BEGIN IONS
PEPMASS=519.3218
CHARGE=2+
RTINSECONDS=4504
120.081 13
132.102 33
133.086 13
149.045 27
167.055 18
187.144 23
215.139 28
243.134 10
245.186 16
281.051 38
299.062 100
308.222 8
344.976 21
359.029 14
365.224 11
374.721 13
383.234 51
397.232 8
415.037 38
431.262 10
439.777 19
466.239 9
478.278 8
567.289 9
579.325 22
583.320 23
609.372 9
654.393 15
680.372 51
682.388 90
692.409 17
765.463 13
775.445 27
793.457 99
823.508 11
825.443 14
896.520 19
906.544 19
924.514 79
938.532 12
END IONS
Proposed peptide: ITTLHNLLL
ID confidence: 98%
Modifications: none | Mass error: +0.9 ppm | Share of listed intensity explained: 34%
Peaks accounted for:
| m/z | ion |
|---|---|
| 132.102 | y1+ |
| 187.144 | a2+ |
| 215.139 | b2+ |
| 245.186 | y2+ |
| 397.232 | b7++ |
| 466.239 | TLHN internal |
| 478.278 | LHNL internal |
| 609.372 | y5+ |
| 680.372 | b6+ |
| 765.463 | a7+ |
| 775.445 | b7-H2O+ |
| 793.457 | b7+ |
| 823.508 | y7+ |
| 906.544 | b8+ |

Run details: Sample: Homo sapiens. Recorded for this sample: extract: HLA-I bound peptides (immunoprecipitation). No protease was used to prepare these peptides. Instrument: Orbitrap Fusion Lumos; fragmentation: HCD.